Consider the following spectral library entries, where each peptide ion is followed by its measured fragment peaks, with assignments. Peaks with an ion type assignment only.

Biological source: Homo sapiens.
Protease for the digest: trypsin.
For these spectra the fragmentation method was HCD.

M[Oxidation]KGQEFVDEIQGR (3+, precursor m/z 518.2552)
717.355 (1000) <y6>
737.331 (402) <b6>
120.081 (329) <F immonium>
360.201 (328) <y3>
473.286 (304) <y4>
590.263 (263) <b5>
602.329 (252) <y5>
816.425 (246) <y7>
369.169 (192) <b6++>
232.141 (142) <y2>
245.078 (102) <int DE>
836.400 (99) <b7>
418.704 (86) <b7++>
476.218 (85) <b8++>
360.657 (64) <b6-NH3++>
699.345 (61) <y6-H2O>
720.300 (50) <b6-NH3>
408.715 (50) <y7++>
540.740 (49) <b9++>
215.103 (47) <int VD>
359.181 (45) <y6++>
295.634 (43) <b5++>
Match confidence: almost certain

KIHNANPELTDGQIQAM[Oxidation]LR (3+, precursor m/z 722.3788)
634.334 (1000) <y5>
747.421 (612) <y6>
570.335 (607) <y5-CH4SO>
678.370 (514) <b6>
683.423 (453) <y6-CH4SO>
227.102 (440) <int PE>
506.277 (426) <y4>
452.733 (347) <b8++>
645.826 (325) <b12++>
1084.576 (310) <y10-CH4SO>
932.494 (300) <y8>
868.502 (300) <y8-CH4SO>
661.343 (283) <b6-NH3>
1017.541 (272) <b9>
509.278 (256) <b9++>
175.119 (251) <y1>
904.454 (246) <b8>
983.527 (222) <y9-CH4SO>
617.314 (218) <b11++>
340.187 (217) <int PEL>
1047.529 (207) <y9>
442.278 (194) <y4-CH4SO>
1148.572 (187) <y10>
388.213 (169) <b7++>
437.188 (166) <int HNAN>
556.263 (161) <int PELTD>
217.082 (154) <int TD>
186.088 (141) <int NA>
444.221 (141) <b8-NH3++>
288.203 (140) <y2>
Match confidence: almost certain

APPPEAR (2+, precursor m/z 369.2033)
569.308 (1000) <y5>
141.103 (333) <a2>
472.255 (203) <y4>
285.158 (191) <y5++>
169.098 (187) <b2>
333.684 (172) <y6++>
246.158 (115) <y2>
552.283 (34) <y5-NH3>
666.362 (27) <y6>
236.631 (27) <y4++>
175.120 (24) <y1>
195.114 (21) <int PP>
551.298 (18) <y5-H2O>
266.152 (17) <b3>
375.201 (15) <y3>
455.226 (12) <y4-NH3>
Match confidence: almost certain

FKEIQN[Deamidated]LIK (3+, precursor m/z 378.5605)
120.082 (1000) <F immonium>
129.103 (611) <y1-H2O>
147.114 (556) <y1>
488.312 (433) <y4>
260.199 (355) <y2>
405.217 (341) <b3>
599.346 (336) <y5-NH3>
130.087 (311) <y1-NH3>
276.173 (226) <b2>
485.289 (218) <y8-NH3++>
229.120 (202) <int N[Deamidated]L>
373.284 (168) <y3>
201.125 (157) <int N[Deamidated]L-CO>
518.303 (130) <b4>
493.803 (104) <y8++>
387.206 (101) <b3-H2O>
761.385 (87) <b6>
490.307 (67) <a4>
357.179 (67) <int IQN[Deamidated]>
616.371 (66) <y5>
Match confidence: almost certain

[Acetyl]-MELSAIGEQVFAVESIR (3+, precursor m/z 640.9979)
821.453 (1000) <y7>
303.101 (888) <b2>
174.058 (813) <b1>
120.081 (786) <F immonium>
674.384 (718) <y6>
603.348 (532) <y5>
146.063 (375) <a1>
504.279 (374) <y4>
102.055 (324) <E immonium>
920.526 (308) <y8>
556.243 (301) <b5-H2O>
375.236 (292) <y3>
485.205 (263) <b4-H2O>
315.130 (247) <int GEQ>
175.119 (240) <y1>
416.187 (239) <b3>
1235.638 (219) <y11 isotope>
1234.640 (216) <y11>
104.053 (198) <M immonium>
1048.576 (190) <y9>
101.071 (143) <Q immonium>
171.113 (121) <int IG>
201.123 (120) <int LS>
219.113 (118) <int FA>
414.200 (109) <int GEQV>
191.118 (102) <int FA-CO>
300.155 (100) <int IGE>
288.203 (91) <y2>
428.213 (90) <int IGEQ>
388.189 (90) <a3>
187.072 (82) <int GE>
183.114 (73) <int LS-H2O>
Match confidence: almost certain